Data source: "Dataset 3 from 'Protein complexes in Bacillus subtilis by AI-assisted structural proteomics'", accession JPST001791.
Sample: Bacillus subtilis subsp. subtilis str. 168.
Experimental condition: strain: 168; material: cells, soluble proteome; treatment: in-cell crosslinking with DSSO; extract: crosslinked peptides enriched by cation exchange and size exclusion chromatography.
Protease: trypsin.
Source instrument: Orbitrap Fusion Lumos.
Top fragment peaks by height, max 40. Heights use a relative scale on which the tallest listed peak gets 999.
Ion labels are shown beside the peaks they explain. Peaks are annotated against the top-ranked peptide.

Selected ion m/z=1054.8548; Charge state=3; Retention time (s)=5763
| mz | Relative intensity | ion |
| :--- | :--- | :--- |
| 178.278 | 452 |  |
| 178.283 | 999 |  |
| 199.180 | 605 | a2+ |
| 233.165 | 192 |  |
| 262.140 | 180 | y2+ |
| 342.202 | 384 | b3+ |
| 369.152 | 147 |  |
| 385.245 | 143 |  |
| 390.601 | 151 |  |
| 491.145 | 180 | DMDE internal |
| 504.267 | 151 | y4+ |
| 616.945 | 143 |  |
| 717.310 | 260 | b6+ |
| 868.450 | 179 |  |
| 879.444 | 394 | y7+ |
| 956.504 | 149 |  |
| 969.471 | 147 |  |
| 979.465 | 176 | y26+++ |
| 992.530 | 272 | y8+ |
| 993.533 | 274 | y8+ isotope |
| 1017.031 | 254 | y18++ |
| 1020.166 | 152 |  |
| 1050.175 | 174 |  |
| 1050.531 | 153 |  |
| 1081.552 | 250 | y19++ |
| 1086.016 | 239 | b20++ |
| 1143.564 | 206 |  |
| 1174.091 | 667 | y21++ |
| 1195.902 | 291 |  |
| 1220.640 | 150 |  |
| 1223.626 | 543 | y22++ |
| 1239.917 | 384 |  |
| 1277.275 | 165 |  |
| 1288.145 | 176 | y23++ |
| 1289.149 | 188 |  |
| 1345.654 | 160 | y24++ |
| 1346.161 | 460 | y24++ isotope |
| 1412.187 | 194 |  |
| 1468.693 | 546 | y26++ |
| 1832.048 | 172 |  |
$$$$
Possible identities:
  LIDMDEVGQEAVQRAEESGIIFIDEIDK [0.90]
Modifications: none; Calculated mass: 3161.5438 Da; Precursor error: -0.4 ppm; Matched intensity: 56%; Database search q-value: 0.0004; From protein: ATP-dependent protease ATPase subunit ClpY (clpY, P39778); Organism: Bacillus subtilis; Observed mass: 3161.543 Da